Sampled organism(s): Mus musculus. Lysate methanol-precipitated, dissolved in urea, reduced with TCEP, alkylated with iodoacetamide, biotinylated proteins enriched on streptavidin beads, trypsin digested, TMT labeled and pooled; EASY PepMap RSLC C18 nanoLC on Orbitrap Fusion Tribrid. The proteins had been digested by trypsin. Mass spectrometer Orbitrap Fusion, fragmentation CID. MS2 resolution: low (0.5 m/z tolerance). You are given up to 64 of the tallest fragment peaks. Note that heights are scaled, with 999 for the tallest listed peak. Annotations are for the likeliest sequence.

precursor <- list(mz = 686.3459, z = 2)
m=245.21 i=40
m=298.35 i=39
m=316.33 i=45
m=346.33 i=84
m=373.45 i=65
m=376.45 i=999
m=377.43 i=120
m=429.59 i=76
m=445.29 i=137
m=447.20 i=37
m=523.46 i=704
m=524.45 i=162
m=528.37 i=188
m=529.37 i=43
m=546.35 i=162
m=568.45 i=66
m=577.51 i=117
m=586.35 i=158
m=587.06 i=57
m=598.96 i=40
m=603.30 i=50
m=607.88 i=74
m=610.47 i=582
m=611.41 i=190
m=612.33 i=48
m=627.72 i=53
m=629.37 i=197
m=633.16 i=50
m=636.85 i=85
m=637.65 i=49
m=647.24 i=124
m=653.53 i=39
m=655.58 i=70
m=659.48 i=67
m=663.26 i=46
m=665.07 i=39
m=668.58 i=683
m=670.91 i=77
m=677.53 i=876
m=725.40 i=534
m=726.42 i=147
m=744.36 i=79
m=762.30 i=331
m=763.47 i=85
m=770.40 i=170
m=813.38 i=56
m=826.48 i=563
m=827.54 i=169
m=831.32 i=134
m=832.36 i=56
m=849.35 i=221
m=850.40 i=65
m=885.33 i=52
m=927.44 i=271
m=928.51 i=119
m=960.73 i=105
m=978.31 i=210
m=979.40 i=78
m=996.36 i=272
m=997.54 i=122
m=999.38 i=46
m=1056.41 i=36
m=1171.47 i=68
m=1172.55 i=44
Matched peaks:
376.45 → y1
523.46 → y2
610.47 → y3
725.40 → y4
826.48 → y5
927.44 → y6
1056.41 → y7
1171.47 → y8
586.35 → y8 2+
636.85 → y9 2+
316.33 → b3
445.29 → b4
546.35 → b5
647.24 → b6
762.30 → b7
849.35 → b8
996.36 → b9
577.51 → y8-H2O 2+
298.35 → b3-H2O
528.37 → b5-H2O
629.37 → b6-H2O
744.36 → b7-H2O
831.32 → b8-H2O
978.31 → b9-H2O
677.53 → p-H2O 2+
377.43 → y1 13C
524.45 → y2 13C
529.37 → b5-H2O 13C
611.41 → y3 13C
726.42 → y4 13C
763.47 → b7 13C
827.54 → y5 13C
832.36 → b8-H2O 13C
850.40 → b8 13C
928.51 → y6 13C
979.40 → b9-H2O 13C
997.54 → b9 13C
1172.55 → y8 13C
Suggested sequence: VTDETTDSFK[TMT6plex] (confidence 99%)
Chemical formula: C56[13C]4H95N12[15N]O23 | Calculated mass: 1370.6768 Da | Matched intensity: 79% | Bond coverage: 9 of 9 | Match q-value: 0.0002